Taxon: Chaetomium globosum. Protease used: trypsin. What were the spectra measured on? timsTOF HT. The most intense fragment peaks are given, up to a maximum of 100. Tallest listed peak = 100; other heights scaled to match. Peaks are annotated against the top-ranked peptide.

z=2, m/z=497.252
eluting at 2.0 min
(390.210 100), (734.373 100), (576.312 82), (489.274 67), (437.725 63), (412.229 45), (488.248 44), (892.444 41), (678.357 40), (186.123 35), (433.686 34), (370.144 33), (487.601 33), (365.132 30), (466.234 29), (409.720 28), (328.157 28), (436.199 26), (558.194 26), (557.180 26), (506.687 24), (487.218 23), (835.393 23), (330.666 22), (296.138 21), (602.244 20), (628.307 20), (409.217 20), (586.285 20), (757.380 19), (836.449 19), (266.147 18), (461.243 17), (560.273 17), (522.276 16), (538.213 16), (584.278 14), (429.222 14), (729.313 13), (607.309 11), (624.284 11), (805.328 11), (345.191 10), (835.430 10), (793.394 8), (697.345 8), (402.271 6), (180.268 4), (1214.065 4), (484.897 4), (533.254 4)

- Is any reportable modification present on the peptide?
  No reportable modification.

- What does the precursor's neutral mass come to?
  Computed: 992.489 Da. Method: (m/z − 1.00728) × 2.

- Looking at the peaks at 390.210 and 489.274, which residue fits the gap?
  Between the peaks lies a gap of 99.064, matching valine (V), for which the residue mass is 99.068.

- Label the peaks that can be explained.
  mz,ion
390.210,y3+ +SQR
489.274,y4+ +V
576.312,y5+ +S
734.373,y7+ +GT
835.430,y8+ +T
892.444,y9+ +G
330.666,y6-NH3++
409.217,y8-H2O++
437.725,y9-H2O++
487.218,b6-H2O+
586.285,b7-H2O+
488.248,p-H2O++

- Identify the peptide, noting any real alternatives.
  TGTGTSVSQR, confident, 99%

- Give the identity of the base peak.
  The ion y3+ accounts for m/z 390.210: the last 3 residues (SQR), charge 1+.

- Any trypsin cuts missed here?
  None present.